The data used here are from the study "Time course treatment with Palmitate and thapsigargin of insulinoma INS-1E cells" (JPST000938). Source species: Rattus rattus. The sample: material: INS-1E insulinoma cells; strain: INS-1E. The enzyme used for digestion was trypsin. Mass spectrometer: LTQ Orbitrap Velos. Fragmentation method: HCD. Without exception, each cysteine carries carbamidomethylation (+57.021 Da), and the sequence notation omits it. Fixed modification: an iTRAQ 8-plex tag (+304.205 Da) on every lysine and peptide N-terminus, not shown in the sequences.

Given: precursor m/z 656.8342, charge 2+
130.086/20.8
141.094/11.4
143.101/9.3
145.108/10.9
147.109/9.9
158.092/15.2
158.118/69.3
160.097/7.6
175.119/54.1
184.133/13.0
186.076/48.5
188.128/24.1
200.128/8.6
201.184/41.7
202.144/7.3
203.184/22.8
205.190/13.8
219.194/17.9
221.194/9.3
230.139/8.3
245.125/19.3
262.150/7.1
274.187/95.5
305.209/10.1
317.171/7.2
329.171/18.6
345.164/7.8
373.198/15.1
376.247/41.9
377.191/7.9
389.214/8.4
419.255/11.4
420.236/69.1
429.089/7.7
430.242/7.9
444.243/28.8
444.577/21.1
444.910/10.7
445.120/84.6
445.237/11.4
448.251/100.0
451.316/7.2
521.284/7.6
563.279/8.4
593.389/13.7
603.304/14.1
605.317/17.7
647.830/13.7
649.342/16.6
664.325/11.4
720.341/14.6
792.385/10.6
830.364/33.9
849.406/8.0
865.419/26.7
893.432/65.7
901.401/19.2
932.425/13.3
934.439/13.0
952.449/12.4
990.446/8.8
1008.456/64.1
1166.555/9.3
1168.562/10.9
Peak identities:
y1: 175.119
y2: 262.150
y4: 448.251
y5: 563.279
y6: 664.325
y7: 792.385
y8: 893.432
b1: 420.236
b2: 521.284
b3: 649.342
b5: 865.419
b6: 952.449
y1-NH3: 158.092
y2-NH3: 245.125
y4-H2O: 430.242
b6-H2O: 934.439
prec-H2O++: 647.830
tag ion: 305.209
Candidate sequences:
#1 DTQTDSVSR (confident, 99%)
PTMs: only the fixed ones
Molecular formula: C45[13C]7H89N16[15N]O22
Calculated monoisotopic mass: 1311.6573 Da
Mass error: -2.6 ppm
Backbone bonds with an ion: 8 of 8
Source protein: Protein phosphatase 1 regulatory subunit 12A (Ppp1r12a, Q10728)
Order not fixed by the main ion series: none